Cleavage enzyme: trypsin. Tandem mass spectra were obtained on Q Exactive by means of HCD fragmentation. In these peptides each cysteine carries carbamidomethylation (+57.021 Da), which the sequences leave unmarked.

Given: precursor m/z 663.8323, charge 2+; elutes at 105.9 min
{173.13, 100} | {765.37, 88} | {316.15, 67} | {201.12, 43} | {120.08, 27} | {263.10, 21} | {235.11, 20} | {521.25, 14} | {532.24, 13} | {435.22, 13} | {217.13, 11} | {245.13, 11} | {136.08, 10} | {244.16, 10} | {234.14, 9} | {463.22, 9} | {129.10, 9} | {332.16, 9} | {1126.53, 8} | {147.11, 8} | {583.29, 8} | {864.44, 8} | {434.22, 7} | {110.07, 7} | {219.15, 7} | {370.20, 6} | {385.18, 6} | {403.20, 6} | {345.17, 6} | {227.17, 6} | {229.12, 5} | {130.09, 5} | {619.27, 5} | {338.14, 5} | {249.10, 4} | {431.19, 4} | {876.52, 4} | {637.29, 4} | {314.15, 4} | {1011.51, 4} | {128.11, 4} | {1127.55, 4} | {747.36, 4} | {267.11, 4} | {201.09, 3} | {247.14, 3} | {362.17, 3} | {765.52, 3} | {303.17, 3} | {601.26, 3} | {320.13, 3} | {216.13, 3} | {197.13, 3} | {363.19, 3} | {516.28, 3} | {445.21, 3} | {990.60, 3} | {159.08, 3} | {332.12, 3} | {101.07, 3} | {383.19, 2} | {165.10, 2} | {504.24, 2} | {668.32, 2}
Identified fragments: a2 at 173.13; y7 at 765.37; b3 at 316.15; b2 at 201.12; imm F at 120.08; int. DF at 263.10; int. FS at 235.11; y5 at 521.25; int. PFSAE at 532.24; a4 at 435.22; int. PF-CO at 217.13; int. PF at 245.13; y2 at 234.14; b4 at 463.22; y1-H2O at 129.10; int. PFS at 332.16; y10 at 1126.53; y1 at 147.11; y8 at 864.44; y4 at 434.22; int. FV-CO at 219.15; int. PFSA at 403.20; y3-H2O at 345.17; int. LD at 229.12; y1-NH3 at 130.09; int. PFSAES at 619.27; int. PFS-H2O at 314.15; y9 at 1011.51; y7-H2O at 747.36; int. AE at 201.09; int. FV at 247.14; y2-H2O at 216.13; int. VP at 197.13; y3 at 363.19; b4-H2O at 445.21; int. SA at 159.08; y7 2+ at 383.19; y6 at 668.32
Top candidate: SLDFVPFSAESK
Match confidence: secure
Molecular formula: C61H91N13O20 | Theoretical neutral mass: 1325.6503 Da | Error: -0.2 ppm | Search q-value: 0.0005 | Neutral mass: 1325.650 Da | Stretches of unproven order: S1-L2